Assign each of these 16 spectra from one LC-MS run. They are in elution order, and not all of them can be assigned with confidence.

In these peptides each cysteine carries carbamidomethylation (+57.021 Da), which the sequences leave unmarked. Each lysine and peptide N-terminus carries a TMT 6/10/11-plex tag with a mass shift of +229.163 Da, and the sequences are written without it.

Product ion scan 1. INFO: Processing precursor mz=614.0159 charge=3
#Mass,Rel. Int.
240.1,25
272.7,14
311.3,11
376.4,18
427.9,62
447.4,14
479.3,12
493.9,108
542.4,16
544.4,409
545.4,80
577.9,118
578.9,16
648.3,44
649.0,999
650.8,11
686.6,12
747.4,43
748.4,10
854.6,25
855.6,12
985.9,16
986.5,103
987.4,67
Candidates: {"M[Oxidation]AEVAPAAPAAAPAK": 0.90}
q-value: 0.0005 | Protein: Histone H1 (A0A671WNY4) | Precursor neutral mass: 1839.026 Da
Fragment matches:
427.9  y7++
447.4  y2
493.9  b8++
544.4  y3
545.4  y3 13C
577.9  b10++
649.0  b12++
747.4  b5
748.4  b5 13C
854.6  y7
855.6  y7 13C
986.5  b8
987.4  b8 13C

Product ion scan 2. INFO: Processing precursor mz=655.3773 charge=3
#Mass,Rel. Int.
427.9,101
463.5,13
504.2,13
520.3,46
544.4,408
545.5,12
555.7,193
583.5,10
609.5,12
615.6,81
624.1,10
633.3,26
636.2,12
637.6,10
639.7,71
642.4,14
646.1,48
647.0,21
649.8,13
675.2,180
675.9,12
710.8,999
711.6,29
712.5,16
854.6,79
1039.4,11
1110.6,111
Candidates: {"AEEAPAAVAAPAAAPAK": 0.90}
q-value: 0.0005 | Protein: Histone H1 (A0A671WRX3) | Precursor neutral mass: 1963.110 Da
Fragment matches:
427.9  y7++
520.3  b9++
544.4  y3
545.5  y3 13C
555.7  b10++
615.6  y4
675.2  b13++
710.8  b14++
854.6  y7
1110.6  b10

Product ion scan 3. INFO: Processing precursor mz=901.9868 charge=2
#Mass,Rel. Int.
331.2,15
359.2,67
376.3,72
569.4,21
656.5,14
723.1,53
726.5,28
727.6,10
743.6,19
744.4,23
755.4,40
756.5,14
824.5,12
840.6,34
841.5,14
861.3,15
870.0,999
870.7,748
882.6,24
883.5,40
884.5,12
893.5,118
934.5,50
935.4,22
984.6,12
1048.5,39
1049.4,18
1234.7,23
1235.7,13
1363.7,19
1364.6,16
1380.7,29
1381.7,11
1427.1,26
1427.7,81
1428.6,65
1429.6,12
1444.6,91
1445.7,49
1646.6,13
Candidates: {"EPISVNPAQM[Oxidation]DK": 0.98}
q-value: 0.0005 | Protein: Carbonic anhydrase (cahz, A0A671VMP8) | Precursor neutral mass: 1801.959 Da
Fragment matches:
331.2  a1
359.2  b1
376.3  y1
569.4  b3
723.1  y11++
755.4  b5
756.5  b5 13C
934.5  y6
935.4  y6 13C
1048.5  y7
1049.4  y7 13C
1234.7  y9
1235.7  y9 13C
1427.7  b11
1428.6  b11 13C
1444.6  y11
1445.7  y11 13C

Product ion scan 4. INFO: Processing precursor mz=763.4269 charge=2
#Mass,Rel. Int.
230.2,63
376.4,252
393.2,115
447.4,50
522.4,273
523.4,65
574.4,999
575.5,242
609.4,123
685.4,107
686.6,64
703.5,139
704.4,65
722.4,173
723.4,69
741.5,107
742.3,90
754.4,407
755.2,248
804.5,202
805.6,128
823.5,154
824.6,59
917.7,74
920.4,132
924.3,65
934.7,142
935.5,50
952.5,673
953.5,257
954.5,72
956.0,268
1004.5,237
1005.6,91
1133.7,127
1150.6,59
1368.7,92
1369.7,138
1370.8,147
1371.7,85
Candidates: {"YESLTEPTK": 0.99}
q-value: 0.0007 | Precursor neutral mass: 1524.839 Da
Fragment matches:
376.4  y1
393.2  b1
522.4  b2
523.4  b2 13C
574.4  y3
575.5  y3 13C
609.4  b3
685.4  y4-H2O
703.5  y4
722.4  b4
723.4  b4 13C
754.4  parent-H2O++
804.5  y5
805.6  y5 13C
823.5  b5
824.6  b5 13C
917.7  y6
934.7  b6-H2O
935.5  b6-H2O 13C
952.5  b6
953.5  b6 13C
1004.5  y7
1005.6  y7 13C
1133.7  y8
1150.6  b8

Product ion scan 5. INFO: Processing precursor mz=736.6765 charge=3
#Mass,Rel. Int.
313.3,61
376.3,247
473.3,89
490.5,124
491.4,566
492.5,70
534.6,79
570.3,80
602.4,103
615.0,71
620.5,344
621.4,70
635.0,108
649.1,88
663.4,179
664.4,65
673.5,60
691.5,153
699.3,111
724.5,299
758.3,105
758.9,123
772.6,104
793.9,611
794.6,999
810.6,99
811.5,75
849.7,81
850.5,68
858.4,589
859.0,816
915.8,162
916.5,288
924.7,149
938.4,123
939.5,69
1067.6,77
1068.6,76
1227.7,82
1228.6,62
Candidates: {"TDCQM[Oxidation]VSSDFTADEK": 0.85, "TDCQM[Oxidation]VSSDFTAEDK": 0.05}
These differ by one swap of neighbours.
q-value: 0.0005 | Protein: Cytohesin 4b (cyth4b, A0A671VVM7) | Precursor neutral mass: 2207.008 Da
Fragment matches, assuming the first:
376.3  y1
534.6  b7++
602.4  y3-H2O
615.0  y9++
620.5  y3
621.4  y3 13C
673.5  y4-H2O
691.5  y4
794.6  b12++
1067.6  b7

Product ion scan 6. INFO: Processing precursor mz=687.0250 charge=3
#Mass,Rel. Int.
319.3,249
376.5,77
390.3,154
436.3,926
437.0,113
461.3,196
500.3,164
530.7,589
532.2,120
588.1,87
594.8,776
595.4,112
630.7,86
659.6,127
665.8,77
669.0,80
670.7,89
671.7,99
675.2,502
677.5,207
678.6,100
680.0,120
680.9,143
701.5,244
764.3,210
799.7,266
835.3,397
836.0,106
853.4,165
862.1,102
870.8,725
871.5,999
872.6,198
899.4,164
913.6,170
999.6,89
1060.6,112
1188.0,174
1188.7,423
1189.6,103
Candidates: {"VIGSDPDFQPELAAAGSR": 0.90}
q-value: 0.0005 | Protein: Thioredoxin-like 1 (TXNL1, A0A671V7N9) | Precursor neutral mass: 2058.053 Da
Fragment matches:
319.3  y3
390.3  y4
436.3  y9++
461.3  y5
500.3  y10++
532.2  y6
594.8  b9++
680.0  y13++
701.5  b5
835.3  b14++
862.1  b15-H2O++
870.8  b15++
871.5  y9
872.6  y9 13C
899.4  b16++
913.6  b7
999.6  y10
1060.6  b8
1188.7  b9
1189.6  b9 13C

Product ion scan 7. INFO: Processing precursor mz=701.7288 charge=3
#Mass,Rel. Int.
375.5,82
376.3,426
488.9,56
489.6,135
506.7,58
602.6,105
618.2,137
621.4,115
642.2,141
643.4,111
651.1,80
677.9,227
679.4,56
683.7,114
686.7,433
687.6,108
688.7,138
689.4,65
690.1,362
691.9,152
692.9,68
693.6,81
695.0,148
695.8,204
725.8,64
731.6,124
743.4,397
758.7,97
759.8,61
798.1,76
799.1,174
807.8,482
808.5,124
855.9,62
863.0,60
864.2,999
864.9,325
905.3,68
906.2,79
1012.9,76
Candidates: {"ALSTPPDTQTMIELK": 0.90}
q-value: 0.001 | Protein: Dynein axonemal heavy chain 7 (DNAH7, A0A671W003) | Precursor neutral mass: 2102.165 Da
Fragment matches:
376.3  y1
489.6  y2
602.6  b4
621.4  b10++
677.9  b11-H2O++
686.7  b11++
695.8  parent-H2O+++
731.6  y4
743.4  b12++
799.1  b13-H2O++
807.8  b13++
864.2  b14++
1012.9  b8

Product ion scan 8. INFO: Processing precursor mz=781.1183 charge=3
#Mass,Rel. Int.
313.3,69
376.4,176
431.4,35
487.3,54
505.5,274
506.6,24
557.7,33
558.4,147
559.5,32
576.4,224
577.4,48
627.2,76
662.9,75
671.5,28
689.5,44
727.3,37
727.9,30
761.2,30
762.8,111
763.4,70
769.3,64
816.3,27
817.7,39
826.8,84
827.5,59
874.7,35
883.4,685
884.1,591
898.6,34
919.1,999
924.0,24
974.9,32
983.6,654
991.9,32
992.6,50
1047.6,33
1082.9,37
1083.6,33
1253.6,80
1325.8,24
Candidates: {"LTVANNQLGIAEAQLAEK": 0.90}
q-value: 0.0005 | Protein: Dynein axonemal heavy chain 8 (DNAH8, A0A671YVZ2) | Precursor neutral mass: 2340.333 Da
Fragment matches:
376.4  y1
487.3  y2-H2O
505.5  y2
506.6  y2 13C
558.4  y3-H2O
559.5  y3-H2O 13C
576.4  y3
577.4  y3 13C
662.9  b11++
671.5  y4-H2O
689.5  y4
762.8  b13++
817.7  y5
826.8  b14++
874.7  b15-H2O++
883.4  b15++
919.1  b16++
974.9  b17-H2O++
983.6  b17++
1083.6  b8
1253.6  b10

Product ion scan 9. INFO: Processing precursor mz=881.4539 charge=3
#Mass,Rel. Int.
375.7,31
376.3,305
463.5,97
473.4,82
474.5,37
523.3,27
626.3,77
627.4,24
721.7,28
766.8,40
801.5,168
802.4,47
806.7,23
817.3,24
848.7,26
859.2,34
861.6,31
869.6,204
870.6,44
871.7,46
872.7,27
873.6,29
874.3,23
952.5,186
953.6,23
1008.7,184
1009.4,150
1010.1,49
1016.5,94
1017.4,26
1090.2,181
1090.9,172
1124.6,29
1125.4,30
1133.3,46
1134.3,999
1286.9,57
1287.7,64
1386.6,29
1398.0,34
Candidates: {"AAEATDDIPYAIAADDAIYSK": 0.90}
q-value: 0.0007 | Protein: Protein disulfide-isomerase (P4HB, A0A671TNP4) | Precursor neutral mass: 2641.340 Da
Fragment matches:
376.3  y1
463.5  y2 or y6++
473.4  a3
626.3  y3
627.4  y3 13C
861.6  y14-H2O++
952.5  b17++
1008.7  b18++
1016.5  b8
1017.4  b8 13C
1090.9  b19++
1134.3  b20++

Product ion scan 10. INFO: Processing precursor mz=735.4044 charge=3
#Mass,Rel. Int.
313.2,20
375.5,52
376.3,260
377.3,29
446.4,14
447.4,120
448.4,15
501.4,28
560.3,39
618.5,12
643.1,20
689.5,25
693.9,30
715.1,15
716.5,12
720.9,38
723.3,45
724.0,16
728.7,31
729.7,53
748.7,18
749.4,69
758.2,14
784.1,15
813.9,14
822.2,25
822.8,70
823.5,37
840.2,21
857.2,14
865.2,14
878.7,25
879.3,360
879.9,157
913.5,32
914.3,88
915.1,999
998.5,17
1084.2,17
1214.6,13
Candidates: {"GDVPSSLLSEATEELAK": 0.90}
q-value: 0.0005 | Protein: Macrophage migration inhibitory factor (MIF, A0A671UYP2) | Precursor neutral mass: 2203.191 Da
Fragment matches:
376.3  y1
377.3  y1 13C
447.4  y2
448.4  y2 13C
501.4  b3
689.5  y4
693.9  b12++
729.7  parent-H2O+++
749.4  b13-H2O++
879.3  b15++
915.1  b16++

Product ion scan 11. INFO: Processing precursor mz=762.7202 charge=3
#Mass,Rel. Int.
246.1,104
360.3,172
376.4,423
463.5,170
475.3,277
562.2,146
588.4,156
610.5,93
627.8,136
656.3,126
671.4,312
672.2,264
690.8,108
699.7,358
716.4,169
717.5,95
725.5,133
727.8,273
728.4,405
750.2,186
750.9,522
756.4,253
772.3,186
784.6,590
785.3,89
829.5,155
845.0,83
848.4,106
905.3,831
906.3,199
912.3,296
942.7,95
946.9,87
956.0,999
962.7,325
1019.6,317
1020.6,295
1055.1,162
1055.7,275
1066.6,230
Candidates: {"YQDLFAVGMGSYDFSK": 0.90}
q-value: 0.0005 | Protein: Dynein axonemal intermediate chain 1 (DNAI1, A0A671TXQ2) | Precursor neutral mass: 2285.139 Da
Fragment matches:
376.4  y1
463.5  y2
610.5  y3
627.8  b9++
656.3  b10++
699.7  b11++
725.5  y4
956.0  b15++
1066.6  b7

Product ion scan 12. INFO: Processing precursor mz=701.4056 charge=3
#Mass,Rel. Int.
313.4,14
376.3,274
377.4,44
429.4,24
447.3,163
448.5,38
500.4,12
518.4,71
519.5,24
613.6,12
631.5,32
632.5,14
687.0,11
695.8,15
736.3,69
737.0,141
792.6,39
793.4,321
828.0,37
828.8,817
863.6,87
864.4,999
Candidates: {"VEDEVQTLTQVLAAK": 0.90}
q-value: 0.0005 | Protein: Tumor protein D52 (tpd52, A0A671U4S1) | Precursor neutral mass: 2101.195 Da
Fragment matches:
376.3  y1
377.4  y1 13C
429.4  y2-H2O
447.3  y2
448.5  y2 13C
518.4  y3
519.5  y3 13C
631.5  y4
632.5  y4 13C
736.3  b11++
793.4  b12++
828.8  b13++
864.4  b14++

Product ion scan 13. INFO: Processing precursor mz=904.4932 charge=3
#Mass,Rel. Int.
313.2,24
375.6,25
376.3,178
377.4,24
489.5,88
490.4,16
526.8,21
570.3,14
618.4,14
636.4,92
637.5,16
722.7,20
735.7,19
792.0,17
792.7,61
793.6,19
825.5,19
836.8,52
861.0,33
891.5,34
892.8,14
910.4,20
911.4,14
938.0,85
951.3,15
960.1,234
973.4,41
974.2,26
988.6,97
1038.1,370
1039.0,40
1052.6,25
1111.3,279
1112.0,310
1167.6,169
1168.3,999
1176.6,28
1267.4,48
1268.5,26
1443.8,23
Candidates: {"YPSFGEAASQPDGLAVVGVFLK via the M+1 peak": 0.90}
Precursor neutral mass: 2710.458 Da (M+1 peak)
Fragment matches:
376.3  y1
377.4  y1 13C
489.5  y2
526.8  b8++
636.4  y3
637.5  y3 13C
722.7  y12++
792.7  y5
793.6  y5 13C
861.0  b15++
891.5  y6
960.1  b17++
988.6  b18++
1038.1  b19++
1052.6  b8
1111.3  y20++
1112.0  b20++
1168.3  b21++
1267.4  b10
1268.5  b10 13C
1443.8  y12

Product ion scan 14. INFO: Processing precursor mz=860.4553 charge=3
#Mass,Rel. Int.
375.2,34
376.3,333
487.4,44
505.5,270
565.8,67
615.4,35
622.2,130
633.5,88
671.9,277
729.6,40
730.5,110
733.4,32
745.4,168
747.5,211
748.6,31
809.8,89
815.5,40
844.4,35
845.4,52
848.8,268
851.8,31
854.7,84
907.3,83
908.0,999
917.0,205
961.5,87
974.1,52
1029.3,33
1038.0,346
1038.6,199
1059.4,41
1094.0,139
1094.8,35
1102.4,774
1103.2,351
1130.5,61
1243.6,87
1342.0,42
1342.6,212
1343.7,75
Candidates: {"AEDNADTLALVFETLNQEK": 0.99}
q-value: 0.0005 | Protein: DNA sliding clamp PCNA (PCNA, A0A0E3EKM2) | Precursor neutral mass: 2578.344 Da
Fragment matches:
376.3  y1
487.4  y2-H2O
505.5  y2
565.8  b9++
615.4  y3-H2O
622.2  b10++
633.5  y3
671.9  b11++
730.5  b5
745.4  b12++
747.5  y4
748.6  y4 13C
809.8  b13++
845.4  b6
854.7  parent-H2O+++
908.0  b15-H2O++
961.5  y6 or y15++
974.1  b16++
1038.0  b17++
1059.4  b8
1094.0  b18-H2O++ or b18-NH3++
1102.4  b18++
1130.5  b9
1243.6  b10
1342.6  b11
1343.7  b11 13C

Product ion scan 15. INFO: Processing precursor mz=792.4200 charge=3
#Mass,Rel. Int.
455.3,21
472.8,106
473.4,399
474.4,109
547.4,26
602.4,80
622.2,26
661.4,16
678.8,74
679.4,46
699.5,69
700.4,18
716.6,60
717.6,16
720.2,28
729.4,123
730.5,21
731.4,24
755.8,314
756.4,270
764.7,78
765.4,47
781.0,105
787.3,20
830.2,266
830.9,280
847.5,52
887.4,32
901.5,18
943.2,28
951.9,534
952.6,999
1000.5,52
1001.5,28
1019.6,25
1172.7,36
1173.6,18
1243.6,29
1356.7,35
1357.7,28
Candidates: {"GGDLEDAITAAITAMNEPK": 0.99}
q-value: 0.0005 | Protein: Heterochromatin protein 1-binding protein 3 (HP1BP3, A0A671YHR3) | Precursor neutral mass: 2374.238 Da
Fragment matches:
455.3  y2-H2O
473.4  y2
474.4  y2 13C
602.4  y3
622.2  b11++
678.8  b12++
699.5  y4-NH3
700.4  y4-NH3 13C
716.6  y4
717.6  y4 13C
729.4  b13++
755.8  b14-H2O++
830.9  b15++
847.5  y5
951.9  b17++
1019.6  y7
1172.7  b10
1173.6  b10 13C
1243.6  b11
1356.7  b12
1357.7  b12 13C

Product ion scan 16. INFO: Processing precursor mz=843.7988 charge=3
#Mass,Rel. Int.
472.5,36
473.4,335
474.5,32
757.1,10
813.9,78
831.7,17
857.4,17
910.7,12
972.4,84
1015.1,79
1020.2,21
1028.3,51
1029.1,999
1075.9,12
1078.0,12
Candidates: {"GDLNPAIDFLDLLSDDIPK": 0.60, "something unlisted": 0.40}
Precursor neutral mass: 2528.375 Da
Fragment matches:
473.4  y2
474.5  y2 13C
813.9  b13++
972.4  b16++
1020.2  b17-H2O++
1029.1  b17++

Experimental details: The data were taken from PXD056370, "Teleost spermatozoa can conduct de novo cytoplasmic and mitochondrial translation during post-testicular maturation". The material is from Sparus aurata. Peptides were produced with trypsin as the protease. The method of fragmentation was CID. Fragment tolerance: 0.5 m/z.